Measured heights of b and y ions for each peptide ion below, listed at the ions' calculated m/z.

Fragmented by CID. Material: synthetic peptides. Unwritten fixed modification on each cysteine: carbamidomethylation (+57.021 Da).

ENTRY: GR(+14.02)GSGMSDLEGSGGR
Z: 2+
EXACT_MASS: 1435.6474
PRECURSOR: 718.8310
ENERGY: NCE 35
|| m/e || abundance || Ion ||
|| 228.1455 || 2 || b2 ||
|| 289.1619 || 1 || y3 ||
|| 372.1990 || 2 || b4 ||
|| 376.1939 || 5 || y4 ||
|| 381.6636 || 2 || b8²⁺ ||
|| 429.2205 || 2 || b5 ||
|| 433.2154 || 39 || y5 ||
|| 438.2056 || 2 || b9²⁺ ||
|| 439.2041 || 1 || y9²⁺ ||
|| 502.7269 || 3 || b10²⁺ ||
|| 504.7244 || 2 || y10²⁺ ||
|| 531.2377 || 4 || b11²⁺ ||
|| 533.2351 || 1 || y11²⁺ ||
|| 560.2609 || 5 || b6 ||
|| 562.2579 || 9 || y6 ||
|| 574.7537 || 2 || b12²⁺ ||
|| 576.7511 || 2 || y12²⁺ ||
|| 603.2644 || 2 || b13²⁺ ||
|| 605.2618 || 3 || y13²⁺ ||
|| 631.7751 || 5 || b14²⁺ ||
|| 647.2930 || 7 || b7 ||
|| 675.3420 || 100 || y7 ||
|| 690.3203 || 22 || y14²⁺ ||
|| 762.3199 || 86 || b8 ||
|| 790.3690 || 6 || y8 ||
|| 875.4040 || 10 || b9 ||
|| 877.4010 || 10 || y9 ||
|| 1004.4466 || 44 || b10 ||
|| 1008.4415 || 5 || y10 ||
|| 1061.4680 || 5 || b11 ||
|| 1065.4629 || 6 || y11 ||
|| 1148.5001 || 3 || b12 ||
|| 1152.4950 || 5 || y12 ||
|| 1205.5215 || 2 || b13 ||
|| 1209.5165 || 28 || y13 ||
|| 1262.5430 || 6 || b14 ||
//

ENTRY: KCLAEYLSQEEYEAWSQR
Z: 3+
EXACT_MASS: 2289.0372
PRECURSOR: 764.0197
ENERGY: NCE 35
|| m/e || abundance || Ion ||
|| 303.1775 || 14 || y2 ||
|| 390.2096 || 88 || y3 ||
|| 402.2169 || 2 || b3 ||
|| 439.7257 || 2 || b7²⁺ ||
|| 470.2196 || 7 || y7²⁺ ||
|| 473.2541 || 7 || b4 ||
|| 483.2417 || 2 || b8²⁺ ||
|| 534.7409 || 2 || y8²⁺ ||
|| 547.2710 || 4 || b9²⁺ ||
|| 576.2889 || 86 || y4 ||
|| 599.2622 || 7 || y9²⁺ ||
|| 602.2966 || 18 || b5 ||
|| 611.7922 || 10 || b10²⁺ ||
|| 647.3260 || 58 || y5 ||
|| 663.2914 || 7 || y10²⁺ ||
|| 676.3135 || 35 || b11²⁺ ||
|| 706.8075 || 8 || y11²⁺ ||
|| 776.3686 || 36 || y6 ||
|| 822.3665 || 41 || b13²⁺ ||
|| 844.8812 || 11 || y13²⁺ ||
|| 857.8851 || 79 || b14²⁺ ||
|| 878.4440 || 23 || b7 ||
|| 909.4025 || 2 || y14²⁺ ||
|| 939.4319 || 34 || y7 ||
|| 944.9210 || 3 || y15²⁺ ||
|| 950.9247 || 100 || b15²⁺ ||
|| 965.4761 || 11 || b8 ||
|| 994.4407 || 32 || b16²⁺ ||
|| 1058.4701 || 19 || b17²⁺ ||
|| 1068.4745 || 14 || y8 ||
|| 1081.4784 || 2 || y17²⁺ ||
|| 1093.5347 || 8 || b9 ||
|| 1197.5171 || 6 || y9 ||
|| 1222.5773 || 4 || b10 ||
|| 1325.5757 || 2 || y10 ||
|| 1351.6199 || 7 || b11 ||
|| 1412.6077 || 1 || y11 ||
|| 1514.6832 || 1 || b12 ||
|| 1714.7629 || 1 || b14 ||
//

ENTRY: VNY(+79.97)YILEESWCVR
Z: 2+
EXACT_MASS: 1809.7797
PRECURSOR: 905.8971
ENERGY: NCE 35
|| m/e || abundance || Ion ||
|| 274.1874 || 2 || y2 ||
|| 418.6896 || 2 || y6²⁺ ||
|| 434.2180 || 36 || y3 ||
|| 457.1483 || 20 || b3 ||
|| 539.7529 || 3 || y8²⁺ ||
|| 620.2973 || 70 || y4 ||
|| 707.3293 || 81 || y5 ||
|| 733.2957 || 58 || b5 ||
|| 799.3415 || 87 || y11²⁺ ||
|| 836.3719 || 99 || y6 ||
|| 846.3798 || 66 || b6 ||
|| 856.3629 || 21 || y12²⁺ ||
|| 965.4146 || 94 || y7 ||
|| 975.4223 || 50 || b7 ||
|| 1078.4987 || 100 || y8 ||
|| 1104.4650 || 44 || b8 ||
|| 1191.5826 || 51 || y9 ||
|| 1354.6460 || 19 || y10 ||
|| 1377.5763 || 14 || b10 ||
|| 1537.6069 || 10 || b11 ||
|| 1597.6757 || 4 || y11 ||
|| 1636.6753 || 19 || b12 ||
//

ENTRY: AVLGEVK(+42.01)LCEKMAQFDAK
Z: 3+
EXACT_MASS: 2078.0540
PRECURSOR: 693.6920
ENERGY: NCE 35
|| m/e || abundance || Ion ||
|| 218.1499 || 1 || y2 ||
|| 284.1969 || 3 || b3 ||
|| 333.1768 || 1 || y3 ||
|| 341.2183 || 1 || b4 ||
|| 470.2609 || 3 || b5 ||
|| 480.2453 || 4 || y4 ||
|| 569.3293 || 4 || b6 ||
|| 571.2997 || 1 || b10²⁺ ||
|| 608.3038 || 9 || y5 ||
|| 635.3472 || 9 || b11²⁺ ||
|| 670.8205 || 2 || y11²⁺ ||
|| 679.3409 || 14 || y6 ||
|| 736.3860 || 8 || b13²⁺ ||
|| 755.8733 || 6 || y12²⁺ ||
|| 800.4153 || 7 || b14²⁺ ||
|| 805.4075 || 17 || y13²⁺ ||
|| 810.3815 || 8 || y7 ||
|| 869.9288 || 13 || y14²⁺ ||
|| 873.9495 || 2 || b15²⁺ ||
|| 898.4395 || 66 || y15²⁺ ||
|| 931.4630 || 5 || b16²⁺ ||
|| 954.9815 || 100 || y16²⁺ ||
|| 966.9815 || 6 || b17²⁺ ||
//

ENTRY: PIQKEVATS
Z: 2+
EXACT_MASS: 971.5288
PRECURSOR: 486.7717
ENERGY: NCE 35
|| m/e || abundance || Ion ||
|| 207.0975 || 31 || y2 ||
|| 211.1441 || 33 || b2 ||
|| 278.1347 || 3 || y3 ||
|| 339.2027 || 26 || b3 ||
|| 377.2031 || 5 || y4 ||
|| 383.7265 || 15 || b7²⁺ ||
|| 434.2504 || 97 || b8²⁺ ||
|| 438.2453 || 13 || y8²⁺ ||
|| 467.2976 || 13 || b4 ||
|| 596.3402 || 3 || b5 ||
|| 634.3406 || 26 || y6 ||
|| 695.4086 || 38 || b6 ||
|| 762.3992 || 100 || y7 ||
|| 766.4457 || 56 || b7 ||
|| 867.4935 || 18 || b8 ||
|| 875.4833 || 10 || y8 ||
//

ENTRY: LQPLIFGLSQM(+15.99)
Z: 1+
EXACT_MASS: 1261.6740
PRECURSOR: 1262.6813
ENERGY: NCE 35
|| m/e || abundance || Ion ||
|| 551.2494 || 4 || y5 ||
|| 565.3708 || 2 || b5 ||
|| 698.3178 || 23 || y6 ||
|| 712.4392 || 8 || b6 ||
|| 769.4607 || 6 || b7 ||
|| 811.4019 || 8 || y7 ||
|| 882.5447 || 41 || b8 ||
|| 924.4859 || 2 || y8 ||
|| 969.5768 || 16 || b9 ||
|| 1021.5387 || 100 || y9 ||
|| 1097.6354 || 23 || b10 ||
|| 1149.5973 || 2 || y10 ||
//

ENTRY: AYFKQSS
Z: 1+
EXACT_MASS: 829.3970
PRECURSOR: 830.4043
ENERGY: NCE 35
|| m/e || abundance || Ion ||
|| 321.1405 || 6 || y3 ||
|| 382.1761 || 20 || b3 ||
|| 449.2354 || 19 || y4 ||
|| 510.2711 || 37 || b4 ||
|| 596.3038 || 36 || y5 ||
|| 638.3297 || 100 || b5 ||
|| 725.3617 || 67 || b6 ||
|| 759.3672 || 3 || y6 ||
//

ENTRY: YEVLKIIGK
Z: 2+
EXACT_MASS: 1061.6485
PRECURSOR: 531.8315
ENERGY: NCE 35
|| m/e || abundance || Ion ||
|| 204.1343 || 12 || y2 ||
|| 293.1132 || 77 || b2 ||
|| 317.2183 || 12 || y3 ||
|| 385.7786 || 31 || y7²⁺ ||
|| 392.1816 || 24 || b3 ||
|| 430.3024 || 19 || y4 ||
|| 450.2999 || 13 || y8²⁺ ||
|| 505.2657 || 8 || b4 ||
|| 558.3973 || 30 || y5 ||
|| 633.3607 || 3 || b5 ||
|| 671.4814 || 57 || y6 ||
|| 746.4447 || 11 || b6 ||
|| 770.5499 || 100 || y7 ||
|| 859.5287 || 16 || b7 ||
|| 899.5924 || 8 || y8 ||
|| 916.5502 || 6 || b8 ||
//

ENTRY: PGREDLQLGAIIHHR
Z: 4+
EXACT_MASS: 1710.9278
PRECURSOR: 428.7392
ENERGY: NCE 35
|| m/e || abundance || Ion ||
|| 155.0815 || 1 || b2 ||
|| 156.5926 || 6 || y2²⁺ ||
|| 175.1190 || 11 || y1 ||
|| 220.6162 || 2 || b4²⁺ ||
|| 225.1220 || 11 || y3²⁺ ||
|| 225.8065 || 2 || y5³⁺ ||
|| 249.4855 || 2 || y6³⁺ ||
|| 268.4927 || 2 || y7³⁺ ||
|| 278.1297 || 41 || b5²⁺ ||
|| 281.6641 || 8 || y4²⁺ ||
|| 306.1874 || 4 || y8³⁺ ||
|| 311.1826 || 3 || b3 ||
|| 312.1779 || 22 || y2 ||
|| 334.6718 || 9 || b6²⁺ ||
|| 338.2061 || 8 || y5²⁺ ||
|| 348.8736 || 3 || y9³⁺ ||
|| 373.7246 || 4 || y6²⁺ ||
|| 386.5682 || 5 || y10³⁺ ||
|| 398.7010 || 36 || b7²⁺ ||
|| 402.2354 || 70 || y7²⁺ ||
|| 440.2252 || 4 || b4 ||
|| 449.2368 || 34 || y3 ||
|| 455.2431 || 8 || b8²⁺ ||
|| 458.7774 || 100 || y8²⁺ ||
|| 467.9247 || 5 || y12³⁺ ||
|| 483.7538 || 7 || b9²⁺ ||
|| 513.2793 || 19 || b14³⁺ ||
|| 519.2723 || 27 || b10²⁺ ||
|| 522.8067 || 13 || y9²⁺ ||
|| 538.9656 || 22 || y14³⁺ ||
|| 555.2521 || 9 || b5 ||
|| 562.3209 || 29 || y4 ||
|| 575.8144 || 15 || b11²⁺ ||
|| 579.3488 || 23 || y10²⁺ ||
|| 632.3564 || 4 || b12²⁺ ||
|| 636.8622 || 2 || y11²⁺ ||
|| 668.3362 || 12 || b6 ||
|| 675.4049 || 4 || y5 ||
|| 700.8859 || 4 || b13²⁺ ||
|| 701.3835 || 5 || y12²⁺ ||
|| 779.4341 || 2 || y13²⁺ ||
|| 796.3948 || 8 || b7 ||
|| 803.4635 || 2 || y7 ||
|| 1037.5375 || 2 || b10 ||
//